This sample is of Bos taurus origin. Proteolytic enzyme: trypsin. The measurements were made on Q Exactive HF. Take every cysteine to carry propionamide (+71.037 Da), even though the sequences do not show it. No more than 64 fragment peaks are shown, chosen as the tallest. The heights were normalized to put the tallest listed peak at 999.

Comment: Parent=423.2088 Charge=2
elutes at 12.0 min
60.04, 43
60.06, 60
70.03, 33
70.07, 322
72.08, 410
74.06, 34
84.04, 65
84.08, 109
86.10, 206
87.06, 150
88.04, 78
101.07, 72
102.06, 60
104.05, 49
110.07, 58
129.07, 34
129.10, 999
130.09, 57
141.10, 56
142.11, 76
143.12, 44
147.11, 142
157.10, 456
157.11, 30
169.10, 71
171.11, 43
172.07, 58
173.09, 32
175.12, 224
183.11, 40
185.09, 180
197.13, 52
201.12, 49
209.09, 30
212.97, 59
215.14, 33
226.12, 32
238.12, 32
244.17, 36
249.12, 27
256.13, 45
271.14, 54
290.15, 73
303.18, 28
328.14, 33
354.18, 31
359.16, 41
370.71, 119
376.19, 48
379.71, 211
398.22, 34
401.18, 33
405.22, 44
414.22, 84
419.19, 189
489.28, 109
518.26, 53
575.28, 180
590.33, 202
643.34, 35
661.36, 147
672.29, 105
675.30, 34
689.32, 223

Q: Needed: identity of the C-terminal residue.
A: R, that is, arginine.

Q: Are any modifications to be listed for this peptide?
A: None.

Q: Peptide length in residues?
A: The peptide has 8 residues.

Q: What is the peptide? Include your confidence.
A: GVNGVEDR
Est. probability: 99%
Next best: n/a

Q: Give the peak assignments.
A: {"y1": 175.12, "y2": 290.15, "y3": 419.19, "y4": 518.26, "y5": 575.28, "y6": 689.32, "b2": 157.10, "b3": 271.14, "y3-H2O": 401.18, "y6-NH3": 672.29, "a2": 129.10, "internal NG": 172.07, "imm V": 72.08, "imm E-H2O": 84.04, "imm N": 87.06, "imm D": 88.04, "imm E": 102.06}

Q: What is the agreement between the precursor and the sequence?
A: The calculated m/z comes out at 423.2092, for an error of -1.0 ppm.

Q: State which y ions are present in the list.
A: y1, y2, y3, y4, y5 and y6.

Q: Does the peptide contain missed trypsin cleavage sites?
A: There are none.